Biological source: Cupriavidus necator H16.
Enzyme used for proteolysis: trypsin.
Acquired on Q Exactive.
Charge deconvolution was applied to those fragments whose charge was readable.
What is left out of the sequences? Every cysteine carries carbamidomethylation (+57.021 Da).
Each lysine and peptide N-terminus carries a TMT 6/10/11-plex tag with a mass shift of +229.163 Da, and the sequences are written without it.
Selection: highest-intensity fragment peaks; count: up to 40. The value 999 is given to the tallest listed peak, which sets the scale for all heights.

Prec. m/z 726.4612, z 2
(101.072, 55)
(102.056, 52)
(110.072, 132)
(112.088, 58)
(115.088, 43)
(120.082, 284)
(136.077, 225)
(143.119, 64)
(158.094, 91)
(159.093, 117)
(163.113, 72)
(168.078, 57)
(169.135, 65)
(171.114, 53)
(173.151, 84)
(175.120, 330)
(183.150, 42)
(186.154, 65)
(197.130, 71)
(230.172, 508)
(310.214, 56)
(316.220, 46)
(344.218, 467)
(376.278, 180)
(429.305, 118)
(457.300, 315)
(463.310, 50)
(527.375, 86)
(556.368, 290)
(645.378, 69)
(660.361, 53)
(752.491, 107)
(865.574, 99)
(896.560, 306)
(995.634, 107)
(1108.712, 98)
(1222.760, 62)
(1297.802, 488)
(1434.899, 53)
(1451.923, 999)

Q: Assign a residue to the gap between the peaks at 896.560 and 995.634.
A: The gap amounts to 99.074; the matching residue is valine (V) at residue mass 99.068.

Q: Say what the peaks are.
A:
  175.120 y1
  896.560 y8
  995.634 y9
  1108.712 y10
  344.218 b1
  457.300 b2
  556.368 b3
  752.491 b5
  865.574 b6
  158.094 y1-NH3
  316.220 a1
  429.305 a2
  1451.923 precursor
  310.214 internal-IVP
  102.056 Imm-E
  112.088 Imm-R-NH3
  230.172 tag ion

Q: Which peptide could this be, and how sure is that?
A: NIVPVLIEGLR, 99%

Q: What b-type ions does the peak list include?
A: b1, b2, b3, b5 and b6.

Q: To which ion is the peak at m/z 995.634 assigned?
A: The peak at m/z 995.634 belongs to y9, i.e. the last 9 residues (VPVLIEGLR), charge 1+.